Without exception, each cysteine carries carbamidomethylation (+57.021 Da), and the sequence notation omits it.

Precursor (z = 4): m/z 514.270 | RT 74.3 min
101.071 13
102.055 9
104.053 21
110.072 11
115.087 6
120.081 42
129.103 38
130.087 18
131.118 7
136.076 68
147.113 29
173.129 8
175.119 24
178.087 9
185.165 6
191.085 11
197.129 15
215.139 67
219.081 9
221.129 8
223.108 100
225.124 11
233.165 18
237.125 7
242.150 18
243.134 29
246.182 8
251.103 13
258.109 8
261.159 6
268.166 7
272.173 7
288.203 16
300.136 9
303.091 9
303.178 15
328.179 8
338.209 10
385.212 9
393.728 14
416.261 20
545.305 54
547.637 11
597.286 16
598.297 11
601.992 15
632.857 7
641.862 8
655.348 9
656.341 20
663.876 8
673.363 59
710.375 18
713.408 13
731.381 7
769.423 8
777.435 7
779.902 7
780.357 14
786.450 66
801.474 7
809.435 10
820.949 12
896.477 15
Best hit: SYYSQVNKEDRPELVVK, 99%
Chemical formula: C91H144N24O30 | Calculated monoisotopic mass: 2053.0480 Da | Intensity explained: 33% | Bonds covered: 9 of 16
Peak labels:
  147.113 y1 +K
  246.182 y2 +V
  173.129 y3^2+ +V
  663.876 y11^2+
  713.408 y12^2+ +V
  777.435 y13^2+ +Q
  820.949 y14^2+ +S
  547.637 y14^3+
  601.992 y15^3+ +Y
  656.341 y16^3+ +Y
  251.103 b2 +SY
  129.103 y1-H2O
  130.087 y1-NH3
  223.108 a2
  101.071 imm Q
  102.055 imm E
  136.076 imm Y

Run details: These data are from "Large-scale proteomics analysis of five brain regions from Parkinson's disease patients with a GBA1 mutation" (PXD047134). The sample was sourced from Homo sapiens. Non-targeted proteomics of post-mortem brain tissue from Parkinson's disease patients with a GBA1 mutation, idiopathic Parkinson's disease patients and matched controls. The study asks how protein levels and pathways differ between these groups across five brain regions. Experimental condition: material: brain tissue; clinical group: idiopathic Parkinson's disease. Digestion was done with trypsin. Acquisition details: instrument Q Exactive HF, fragmentation HCD.